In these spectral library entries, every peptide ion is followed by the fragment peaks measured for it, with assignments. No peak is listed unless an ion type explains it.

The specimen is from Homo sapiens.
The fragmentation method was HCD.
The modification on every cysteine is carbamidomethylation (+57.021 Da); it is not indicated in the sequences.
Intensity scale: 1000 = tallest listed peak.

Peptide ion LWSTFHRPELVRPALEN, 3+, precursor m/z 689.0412
159.09;76 W immonium
244.09;13 y2-H2O
272.18;247 a2
300.17;202 b2
387.20;23 b3
470.24;11 b4-H2O
569.32;14 y10 2+
589.32;44 y15 3+
647.37;47 y11 2+
651.34;101 y16 3+
683.03;42 precursor-H2O 3+
683.37;89 precursor-NH3 3+
715.90;92 y12 2+
789.43;73 y13 2+
831.44;37 y14-NH3 2+
839.95;156 y14 2+
874.47;36 y15-H2O 2+
874.96;174 y15-NH3 2+
883.47;1000 y15 2+
902.50;13 b15 2+
928.48;12 b7
967.03;31 b16 2+
967.53;56 b16 2+ 13C
968.01;55 y16-NH3 2+
976.51;192 y16 2+
1137.63;29 y10
Confidence in the match: very high

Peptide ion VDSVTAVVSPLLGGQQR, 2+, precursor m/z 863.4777
171.11;14 int. AV
173.09;43 int. TA
175.12;34 y1
183.11;17 int. VT-H2O
187.11;38 a2
199.14;17 int. VV
201.12;18 int. VT
203.07;21 int. DS
215.10;65 b2
254.15;44 int. VTA-H2O
270.14;37 int. SVT-H2O
270.18;15 int. AVV
272.16;89 int. VTA
284.12;179 b3-H2O
288.15;27 int. SVT
302.13;116 b3
303.18;19 y2
359.19;37 int. SVTA
371.23;64 int. VTAV
373.21;31 a4
383.19;76 b4-H2O
401.20;30 b4
403.18;29 int. DSVT
431.24;13 y3
484.24;49 b5-H2O
488.26;45 y4
502.25;23 b5
545.28;205 y5
555.28;226 b6-H2O
573.29;193 b6
644.36;34 a7
654.35;137 b7-H2O
658.36;78 y6
672.36;115 b7
753.41;23 b8-H2O
840.45;17 b9-H2O
851.47;29 y8-NH3
858.45;14 b9
868.50;679 y8
937.52;19 y9-H2O
938.51;31 y9-NH3
955.53;1000 y9
1036.59;11 y10-H2O
1037.58;17 y10-NH3
1054.60;875 y10
1153.67;395 y11
1224.70;186 y12
1325.75;217 y13
Confidence in the match: very high

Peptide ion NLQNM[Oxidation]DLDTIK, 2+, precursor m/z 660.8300
129.10;160 y1-H2O
130.09;135 y1-NH3
147.11;284 y1
200.14;1000 a2
211.11;49 b2-NH3
215.14;82 int. TI
228.14;282 b2
242.15;67 int. LQ
243.11;45 int. QN
260.20;89 y2
338.18;20 b3-H2O
339.17;63 b3-NH3
343.24;22 y3-H2O
356.19;187 b3
361.25;210 y3
476.27;219 y4
538.26;204 y9-H2O 2+
547.27;69 y9 2+
589.36;164 y5
603.80;27 y10 2+
704.39;197 y6
715.28;45 b6-NH3
787.42;76 y7-CH4SO
851.42;136 y7
901.46;291 y8-CH4SO
947.45;190 y8-H2O
965.46;451 y8
1029.52;137 y9-CH4SO
1075.52;64 y9-H2O
1076.50;287 y9-NH3
1093.53;202 y9
Confidence in the match: very high

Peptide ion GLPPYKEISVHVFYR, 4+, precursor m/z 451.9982
110.07;286 H immonium
120.08;225 F immonium
136.08;252 Y immonium
143.12;1000 a2
171.11;185 b2
173.13;21 int. IS-CO
175.12;233 y1
195.11;33 int. PP
201.12;21 int. IS
209.14;71 int. VH-CO
233.13;266 int. PY-CO
237.13;71 int. VH
240.13;28 int. KE-H2O
258.14;31 int. KE
261.12;97 int. PY
292.17;72 int. YK
321.15;67 y2-NH3
324.16;20 int. SVH
338.18;129 y2
361.19;377 y5 2+
389.22;34 int. PYK
409.47;24 y13 4+
454.24;41 y7 2+
468.23;26 y3-NH3
485.25;632 y3
510.79;27 y8 2+
513.28;221 y12 3+
518.26;38 int. PYKE
545.63;136 y13 3+
566.31;34 y9-H2O 2+
567.30;21 y4-NH3
584.32;604 y4
630.85;23 y10-NH3 2+
639.35;90 y10 2+
639.85;99 y10 2+ 13C
712.37;22 y11-NH3 2+
721.37;343 y5
820.45;42 y6
907.47;167 y7
1020.57;116 y8
1149.60;110 y9
Confidence in the match: very high